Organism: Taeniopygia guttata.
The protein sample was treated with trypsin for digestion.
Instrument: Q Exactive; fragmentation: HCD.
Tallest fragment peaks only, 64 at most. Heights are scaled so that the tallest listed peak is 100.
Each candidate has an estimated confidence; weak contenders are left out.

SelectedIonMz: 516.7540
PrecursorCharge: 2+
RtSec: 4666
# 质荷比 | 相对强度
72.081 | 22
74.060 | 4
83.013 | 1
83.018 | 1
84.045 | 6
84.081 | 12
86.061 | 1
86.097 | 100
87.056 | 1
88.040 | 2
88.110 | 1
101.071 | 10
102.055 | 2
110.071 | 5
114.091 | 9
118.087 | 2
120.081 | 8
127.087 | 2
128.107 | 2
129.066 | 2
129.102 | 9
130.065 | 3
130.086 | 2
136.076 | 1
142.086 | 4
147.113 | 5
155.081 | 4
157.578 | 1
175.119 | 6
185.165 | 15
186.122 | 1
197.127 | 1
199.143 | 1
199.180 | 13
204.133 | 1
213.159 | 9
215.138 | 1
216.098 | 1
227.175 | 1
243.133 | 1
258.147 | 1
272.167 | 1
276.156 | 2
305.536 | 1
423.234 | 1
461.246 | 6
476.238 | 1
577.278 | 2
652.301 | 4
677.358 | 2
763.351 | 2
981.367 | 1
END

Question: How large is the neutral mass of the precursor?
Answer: 1031.493 Da; that is (m/z − 1.00728) times 2.

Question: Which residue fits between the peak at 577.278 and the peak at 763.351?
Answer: Delta = 186.073; match: tryptophan (W) (residue mass 186.079).

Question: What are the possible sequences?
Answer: (ac)-VQWTAEEK
Certainty: firm, 99%

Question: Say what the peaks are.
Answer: 147.11 (y1); 276.16 (y2); 476.24 (y4); 577.28 (y5); 763.35 (y6); 142.09 (b1); 129.10 (y1-H2O); 130.09 (y1-NH3); 258.15 (y2-H2O); 114.09 (a1); 72.08 (imm(V)); 74.06 (imm(T)); 84.05 (imm(E-H2O)); 84.08 (imm(K-NH3)); 101.07 (imm(Q)); 102.06 (imm(E))